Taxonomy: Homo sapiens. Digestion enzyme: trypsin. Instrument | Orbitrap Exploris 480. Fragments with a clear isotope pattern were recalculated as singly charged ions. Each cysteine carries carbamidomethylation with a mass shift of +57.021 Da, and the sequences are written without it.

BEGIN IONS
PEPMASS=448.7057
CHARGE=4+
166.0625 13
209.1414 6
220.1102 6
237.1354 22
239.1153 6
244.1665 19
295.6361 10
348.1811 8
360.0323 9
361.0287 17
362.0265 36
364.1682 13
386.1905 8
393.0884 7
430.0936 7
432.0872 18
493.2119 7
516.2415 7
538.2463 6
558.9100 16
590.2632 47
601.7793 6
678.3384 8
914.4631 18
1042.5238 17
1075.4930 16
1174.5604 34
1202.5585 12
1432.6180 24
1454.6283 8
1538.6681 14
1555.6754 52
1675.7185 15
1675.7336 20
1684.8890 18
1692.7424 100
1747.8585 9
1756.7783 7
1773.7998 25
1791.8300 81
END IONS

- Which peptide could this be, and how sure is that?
  VHTGERPHQCPECGK, firm, 99%

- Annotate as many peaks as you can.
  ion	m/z
a(2)	209.14
b(2)	237.14
HT internal	239.12
y(5)++	295.64
b(9)+++	348.18
y(3)	364.17
y(4)	493.21
y(5)	590.26
b(10)++	601.78
b(8)	914.46
b(9)	1042.52
a(10)	1174.56
b(10)	1202.56
y(12)	1454.63
y(13)-NH3	1538.67
y(13)	1555.68
y(14)-NH3	1675.72
y(14)	1692.74